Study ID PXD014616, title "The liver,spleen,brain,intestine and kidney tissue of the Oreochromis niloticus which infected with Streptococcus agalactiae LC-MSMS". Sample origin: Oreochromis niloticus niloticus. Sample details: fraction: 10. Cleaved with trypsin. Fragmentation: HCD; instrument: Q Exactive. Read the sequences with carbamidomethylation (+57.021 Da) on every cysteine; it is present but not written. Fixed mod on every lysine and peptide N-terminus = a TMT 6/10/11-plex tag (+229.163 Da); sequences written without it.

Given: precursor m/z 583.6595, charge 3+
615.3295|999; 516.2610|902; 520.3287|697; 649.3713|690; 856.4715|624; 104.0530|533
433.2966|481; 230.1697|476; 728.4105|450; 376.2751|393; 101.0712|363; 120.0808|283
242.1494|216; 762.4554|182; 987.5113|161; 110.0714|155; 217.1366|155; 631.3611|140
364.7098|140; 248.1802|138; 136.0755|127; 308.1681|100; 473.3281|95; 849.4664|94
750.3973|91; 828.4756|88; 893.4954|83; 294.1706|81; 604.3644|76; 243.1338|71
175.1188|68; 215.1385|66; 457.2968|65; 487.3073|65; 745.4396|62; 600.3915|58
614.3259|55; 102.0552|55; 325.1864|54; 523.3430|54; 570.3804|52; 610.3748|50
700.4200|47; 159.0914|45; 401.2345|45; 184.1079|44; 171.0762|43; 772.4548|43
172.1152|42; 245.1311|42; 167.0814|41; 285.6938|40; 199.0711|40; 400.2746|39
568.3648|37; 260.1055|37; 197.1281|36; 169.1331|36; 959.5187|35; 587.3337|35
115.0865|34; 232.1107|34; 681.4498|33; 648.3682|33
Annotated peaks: 615.33 b4, 516.26 b3, 520.33 y3, 649.37 y4, 856.47 b6, 104.05 immonium M, 433.30 y2, 230.17 tag ion, 728.41 b5, 376.28 y1, 101.07 immonium Q, 242.15 internal LQ, 762.46 y5, 987.51 b7, 217.14 internal MI-CO, 631.36 y4-H2O, 828.48 a6, 893.50 y6, 243.13 internal IE, 215.14 internal IE-CO, 102.06 immonium E, 325.19 y4++, 700.42 a5, 401.23 b2, 245.13 internal MI, 260.11 internal QM, 959.52 a7, 587.33 a4, 232.11 internal QM-CO
Peptide call: GNDVLQMIESGK - 99%
PTMs: only the fixed ones; Molecular formula: C69[13C]8H131N17[15N]2O24S; Mass error: +1.3 ppm; Matched intensity: 77%; Backbone bonds with an ion: 10 of 11; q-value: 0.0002; From protein: Tyrosine-protein kinase (SYK, I3JZ29); Position in protein: 558-569; Protein's organism: Oreochromis niloticus; Residues whose order the peaks leave open: G1-N2